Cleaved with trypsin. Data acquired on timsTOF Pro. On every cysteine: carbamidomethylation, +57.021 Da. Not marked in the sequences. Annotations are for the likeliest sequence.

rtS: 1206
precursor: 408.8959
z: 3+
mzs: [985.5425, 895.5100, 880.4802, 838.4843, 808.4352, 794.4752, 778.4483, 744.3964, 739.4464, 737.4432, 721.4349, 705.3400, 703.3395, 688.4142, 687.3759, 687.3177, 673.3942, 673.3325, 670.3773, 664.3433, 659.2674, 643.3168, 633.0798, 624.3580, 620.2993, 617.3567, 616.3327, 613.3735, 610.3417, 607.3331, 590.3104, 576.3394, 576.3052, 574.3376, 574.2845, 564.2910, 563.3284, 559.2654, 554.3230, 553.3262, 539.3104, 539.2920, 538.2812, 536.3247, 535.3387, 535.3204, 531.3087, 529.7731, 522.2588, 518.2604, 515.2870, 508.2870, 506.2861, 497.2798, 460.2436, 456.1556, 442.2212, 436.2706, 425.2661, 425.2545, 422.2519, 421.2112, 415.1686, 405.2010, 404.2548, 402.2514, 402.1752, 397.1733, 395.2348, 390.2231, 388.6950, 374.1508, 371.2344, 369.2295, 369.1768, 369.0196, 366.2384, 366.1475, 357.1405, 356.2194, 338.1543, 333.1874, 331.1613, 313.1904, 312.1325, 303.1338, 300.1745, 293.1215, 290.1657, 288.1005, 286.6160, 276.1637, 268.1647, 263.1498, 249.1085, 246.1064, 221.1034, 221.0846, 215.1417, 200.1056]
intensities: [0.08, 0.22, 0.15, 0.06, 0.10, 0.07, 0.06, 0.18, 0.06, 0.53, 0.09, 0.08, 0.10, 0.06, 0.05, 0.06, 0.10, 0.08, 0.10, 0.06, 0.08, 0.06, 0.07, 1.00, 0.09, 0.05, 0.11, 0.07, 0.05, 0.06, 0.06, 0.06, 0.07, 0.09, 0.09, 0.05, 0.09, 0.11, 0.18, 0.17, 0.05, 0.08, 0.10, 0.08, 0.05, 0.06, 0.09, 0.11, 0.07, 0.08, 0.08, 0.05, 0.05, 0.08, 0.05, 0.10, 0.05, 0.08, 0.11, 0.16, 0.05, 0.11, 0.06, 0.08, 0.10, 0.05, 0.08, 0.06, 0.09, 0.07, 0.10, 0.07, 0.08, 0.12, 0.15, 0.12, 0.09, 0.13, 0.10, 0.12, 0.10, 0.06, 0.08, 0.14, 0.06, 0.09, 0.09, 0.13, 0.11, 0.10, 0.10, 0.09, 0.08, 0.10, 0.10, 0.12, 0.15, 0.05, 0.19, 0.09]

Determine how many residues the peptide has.
11 residues.

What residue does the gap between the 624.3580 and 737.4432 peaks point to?
Taking the difference yields 113.0852, in agreement with leucine or isoleucine (L/I), residue mass 113.0841.

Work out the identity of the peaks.
mz,ion
624.3580,y5
737.4432,y6
895.5100,y8
215.1417,a2
553.3262,y4
369.1768,b4-H2O
313.1904,int. LAQ
369.2295,y6²⁺
425.2661,y3
607.3331,y5-NH3
838.4843,y7
460.2436,b9-H2O²⁺

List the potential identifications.
IESGTLAQHLR (confidence 99%)

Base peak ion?
The signal at m/z 624.3580 is annotated y5: the last 5 residues (AQHLR), charge 1+.